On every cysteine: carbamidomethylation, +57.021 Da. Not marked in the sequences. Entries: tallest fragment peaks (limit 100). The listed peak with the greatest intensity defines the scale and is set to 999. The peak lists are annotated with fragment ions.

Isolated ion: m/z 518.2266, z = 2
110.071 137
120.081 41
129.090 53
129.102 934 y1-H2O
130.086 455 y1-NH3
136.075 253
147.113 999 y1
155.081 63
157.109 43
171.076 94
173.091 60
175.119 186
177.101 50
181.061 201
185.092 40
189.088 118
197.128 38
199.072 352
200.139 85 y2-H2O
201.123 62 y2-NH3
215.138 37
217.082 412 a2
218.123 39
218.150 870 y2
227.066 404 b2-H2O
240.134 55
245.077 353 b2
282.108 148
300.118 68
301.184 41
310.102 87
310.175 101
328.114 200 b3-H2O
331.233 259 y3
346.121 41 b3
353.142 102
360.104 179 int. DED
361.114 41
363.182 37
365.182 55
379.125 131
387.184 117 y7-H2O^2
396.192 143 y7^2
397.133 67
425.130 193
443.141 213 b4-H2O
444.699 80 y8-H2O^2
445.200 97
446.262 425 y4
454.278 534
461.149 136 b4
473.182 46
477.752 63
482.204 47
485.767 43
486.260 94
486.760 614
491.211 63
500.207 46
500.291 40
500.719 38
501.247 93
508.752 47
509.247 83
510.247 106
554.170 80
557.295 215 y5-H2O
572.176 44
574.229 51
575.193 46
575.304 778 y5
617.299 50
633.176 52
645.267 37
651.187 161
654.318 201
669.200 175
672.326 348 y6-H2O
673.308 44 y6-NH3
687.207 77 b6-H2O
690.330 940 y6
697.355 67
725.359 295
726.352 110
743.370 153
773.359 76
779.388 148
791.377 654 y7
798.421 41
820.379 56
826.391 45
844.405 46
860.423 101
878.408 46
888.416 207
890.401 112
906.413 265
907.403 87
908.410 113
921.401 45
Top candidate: EDTDEDIAK
Chance of being right: 0.99
Molecular formula: C41H66N10O21; Monoisotopic mass: 1034.4404 Da; Error: -1.7 ppm; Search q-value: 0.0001; Measured neutral mass: 1034.439 Da; Residues whose order the peaks leave open: E1-D2

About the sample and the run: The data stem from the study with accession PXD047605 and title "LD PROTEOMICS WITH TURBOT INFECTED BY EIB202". Species: Scophthalmus maximus. Sample conditions: material: liver lipid droplets; time: 48 hours post-injection; treatment: PBS injection (control). The digest was prepared with trypsin. The instrument in this experiment was Q Exactive HF; ions were fragmented by HCD.